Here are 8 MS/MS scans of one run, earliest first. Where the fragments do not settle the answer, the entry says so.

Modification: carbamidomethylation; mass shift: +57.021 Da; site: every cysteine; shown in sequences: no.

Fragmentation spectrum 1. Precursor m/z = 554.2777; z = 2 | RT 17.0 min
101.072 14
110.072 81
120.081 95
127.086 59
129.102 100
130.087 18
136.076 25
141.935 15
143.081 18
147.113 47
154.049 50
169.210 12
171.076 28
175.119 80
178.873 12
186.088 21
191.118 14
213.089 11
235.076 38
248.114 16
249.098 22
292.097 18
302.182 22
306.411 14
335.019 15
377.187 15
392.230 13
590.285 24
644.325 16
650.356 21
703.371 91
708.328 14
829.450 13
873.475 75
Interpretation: SM(ox)GIITEQGR
Assignment confidence: 0.80
Other possibilities: something unlisted, probability 0.20
Neutral mass: 1106.541 Da
Labelled peaks: 101.072: immonium Q, 171.076: b2-CH4SO, 175.119: y1, 235.076: b2, 292.097: b3, 590.285: y5, 703.371: y6, 873.475: y8

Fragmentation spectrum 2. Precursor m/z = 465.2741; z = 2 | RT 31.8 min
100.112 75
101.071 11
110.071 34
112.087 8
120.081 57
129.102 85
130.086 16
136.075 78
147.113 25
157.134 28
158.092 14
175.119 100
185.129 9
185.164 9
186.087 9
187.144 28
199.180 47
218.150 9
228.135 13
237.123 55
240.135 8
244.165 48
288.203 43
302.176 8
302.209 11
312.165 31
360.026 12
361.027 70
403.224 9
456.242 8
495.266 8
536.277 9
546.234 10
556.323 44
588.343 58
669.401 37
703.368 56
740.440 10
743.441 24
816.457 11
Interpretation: ILDGATLAR
Assignment confidence: 0.85
Other possibilities: something unlisted, probability 0.15
Error: -0.6 ppm; Neutral mass: 928.534 Da
Labelled peaks: 112.087: immonium R-NH3, 158.092: y1-NH3, 175.119: y1, 199.180: a2, 588.343: y6, 703.368: y7, 816.457: y8

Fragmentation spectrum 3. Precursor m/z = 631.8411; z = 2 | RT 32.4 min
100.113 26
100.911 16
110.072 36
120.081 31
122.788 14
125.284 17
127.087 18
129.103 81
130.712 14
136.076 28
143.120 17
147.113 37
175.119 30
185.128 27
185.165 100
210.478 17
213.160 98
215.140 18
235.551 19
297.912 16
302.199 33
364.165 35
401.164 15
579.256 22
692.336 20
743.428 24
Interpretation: IVIASSISQCGK
Assignment confidence: 0.75
Other possibilities: something unlisted, probability 0.25
Neutral mass: 1261.668 Da
Labelled peaks: 129.103: y1-H2O, 147.113: y1, 185.165: a2, 213.160: b2, 364.165: y3, 579.256: y5, 692.336: y6

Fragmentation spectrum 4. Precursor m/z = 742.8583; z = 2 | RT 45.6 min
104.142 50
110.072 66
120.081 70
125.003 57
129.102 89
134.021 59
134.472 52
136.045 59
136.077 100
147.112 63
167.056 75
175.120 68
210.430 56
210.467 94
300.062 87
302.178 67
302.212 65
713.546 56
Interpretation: no reliable match
Neutral mass: 1483.702 Da

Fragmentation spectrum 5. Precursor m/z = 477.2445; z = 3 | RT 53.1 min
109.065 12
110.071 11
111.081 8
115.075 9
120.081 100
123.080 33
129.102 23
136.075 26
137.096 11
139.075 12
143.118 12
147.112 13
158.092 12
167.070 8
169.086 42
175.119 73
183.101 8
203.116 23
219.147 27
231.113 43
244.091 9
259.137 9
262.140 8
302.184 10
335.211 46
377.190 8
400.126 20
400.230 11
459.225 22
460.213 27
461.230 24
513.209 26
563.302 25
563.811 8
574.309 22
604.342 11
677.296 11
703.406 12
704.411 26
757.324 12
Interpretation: M(ox)DHLPFVIAQDK
Assignment confidence: 0.85
Other possibilities: something unlisted, probability 0.15
Error: +3.2 ppm; Source protein: Phytanoyl-CoA dioxygenase family protein (PHATRDRAFT_37164, B7G2B1); Taxon: Phaeodactylum tricornutum; Neutral mass: 1428.712 Da
Labelled peaks: 110.071: immonium H, 120.081: immonium F, 129.102: y1-H2O, 147.112: y1, 262.140: y2, 400.126: b3, 461.230: y4, 513.209: b4, 574.309: y5, 757.324: b6

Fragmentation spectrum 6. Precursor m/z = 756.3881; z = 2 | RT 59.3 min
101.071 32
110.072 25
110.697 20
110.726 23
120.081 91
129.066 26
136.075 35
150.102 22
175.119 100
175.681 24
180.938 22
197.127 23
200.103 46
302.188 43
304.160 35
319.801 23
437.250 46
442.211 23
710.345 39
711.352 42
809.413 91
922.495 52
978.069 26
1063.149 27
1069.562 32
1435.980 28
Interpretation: no reliable match
Neutral mass: 1510.762 Da

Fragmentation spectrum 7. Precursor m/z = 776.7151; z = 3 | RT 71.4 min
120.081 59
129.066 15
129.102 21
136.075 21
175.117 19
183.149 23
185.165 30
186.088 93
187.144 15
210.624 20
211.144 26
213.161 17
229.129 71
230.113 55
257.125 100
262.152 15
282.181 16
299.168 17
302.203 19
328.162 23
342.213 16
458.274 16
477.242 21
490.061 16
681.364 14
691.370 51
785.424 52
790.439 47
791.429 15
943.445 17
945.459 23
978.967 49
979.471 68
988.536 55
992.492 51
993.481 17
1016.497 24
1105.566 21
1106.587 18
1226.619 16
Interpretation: no confident match
Neutral mass: 2327.123 Da

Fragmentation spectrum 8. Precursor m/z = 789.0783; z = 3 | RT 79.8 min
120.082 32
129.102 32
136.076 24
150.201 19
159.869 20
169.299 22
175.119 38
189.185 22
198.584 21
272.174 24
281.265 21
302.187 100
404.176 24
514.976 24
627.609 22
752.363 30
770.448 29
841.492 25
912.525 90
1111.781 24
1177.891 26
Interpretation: LDIDHASPSLAM(ox)SVAAGNTLLPR
Assignment confidence: 0.90
Error: +1.0 ppm; Source protein: Secreted protein (PHATR_46711, B5Y3J5); Taxon: Phaeodactylum tricornutum; Neutral mass: 2364.213 Da
Labelled peaks: 175.119: y1, 272.174: y2, 752.363: b7, 770.448: y7, 841.492: y8, 912.525: y9

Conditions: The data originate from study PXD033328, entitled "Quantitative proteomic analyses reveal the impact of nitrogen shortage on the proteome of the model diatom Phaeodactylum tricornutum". Sample organism: Phaeodactylum tricornutum. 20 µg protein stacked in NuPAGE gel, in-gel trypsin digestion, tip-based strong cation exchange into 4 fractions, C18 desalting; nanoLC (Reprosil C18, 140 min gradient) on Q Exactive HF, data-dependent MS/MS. Sample conditions: strain: Pt1 CCMP2561; material: cells; time: 7 days. The proteins were cleaved with trypsin. Data were collected with HCD fragmentation on Q Exactive HF.